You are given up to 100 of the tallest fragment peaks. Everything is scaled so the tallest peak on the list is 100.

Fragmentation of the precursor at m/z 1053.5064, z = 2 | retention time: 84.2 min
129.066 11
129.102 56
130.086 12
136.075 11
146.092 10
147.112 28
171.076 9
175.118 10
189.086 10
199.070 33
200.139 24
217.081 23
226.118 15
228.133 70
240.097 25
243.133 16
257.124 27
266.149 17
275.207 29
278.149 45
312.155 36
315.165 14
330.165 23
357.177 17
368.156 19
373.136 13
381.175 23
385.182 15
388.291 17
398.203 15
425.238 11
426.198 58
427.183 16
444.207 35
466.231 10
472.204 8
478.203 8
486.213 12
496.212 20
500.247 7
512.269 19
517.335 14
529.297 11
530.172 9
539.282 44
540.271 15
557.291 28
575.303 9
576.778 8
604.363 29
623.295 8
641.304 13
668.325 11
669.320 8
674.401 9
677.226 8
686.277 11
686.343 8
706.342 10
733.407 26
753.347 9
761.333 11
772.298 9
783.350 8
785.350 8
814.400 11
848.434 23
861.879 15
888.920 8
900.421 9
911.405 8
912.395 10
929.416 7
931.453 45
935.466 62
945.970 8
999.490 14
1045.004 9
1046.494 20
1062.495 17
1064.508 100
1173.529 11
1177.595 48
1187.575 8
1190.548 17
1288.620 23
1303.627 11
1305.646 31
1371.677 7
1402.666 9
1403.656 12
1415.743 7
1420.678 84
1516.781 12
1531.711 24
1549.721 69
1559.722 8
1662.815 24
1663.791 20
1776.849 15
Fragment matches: y1 +K (147.112); y2 +K (275.207); y3 +L (388.291); y4 +E (517.335); y5 +S (604.363); y6 +E (733.407); y7 +D (848.434); y8 +S (935.466); y9 +E (1064.508); y10 +I (1177.595); y11 +Q (1305.646); y12 +D (1420.678); y13 +E (1549.721); y14 +L (1662.815); y15 +N (1776.849); y15^2 (888.920); b2 +ES (217.081); b3 +L (330.165); b4 +N (444.207); b5 +L (557.291); b8 +EDQ (929.416); y1-18 (129.102); y1-17 (130.086); y9-18 (1046.494); y11-17 (1288.620); y12-18 (1402.666); y12-17 (1403.656); y13-18 (1531.711); b2-18 (199.070); b3-18 (312.155); b4-18 (426.198); b4-17 (427.183); b5-18 (539.282); b6-18 (668.325); b7-18 (783.350); b8-18 (911.405); b8-17 (912.395); a2 (189.086); a5 (529.297); internal LN-28 (200.139); internal LN (228.133); internal LE (243.133); internal SLN (315.165); internal NLE (357.177); internal EDQ (373.136); internal NLED (472.204)
Likeliest peptide: ESLNLEDQIESDESELKK
Conf.: confident, 99%
Other possibilities: none found
Modifications: none; Chemical formula: C87H144N22O38; Calculated monoisotopic mass: 2105.0012 Da; Error: -1.4 ppm; Share of listed intensity explained: 64%; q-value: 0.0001; Protein: Kinetochore protein Nuf2 (NUF2, Q9BZD4); Protein's organism: Homo sapiens

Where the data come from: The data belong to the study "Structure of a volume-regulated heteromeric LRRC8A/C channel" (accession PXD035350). Organisms in this study: Homo sapiens and Mus musculus. The protease used was trypsin. Mass spectrometer used: Orbitrap Exploris 480.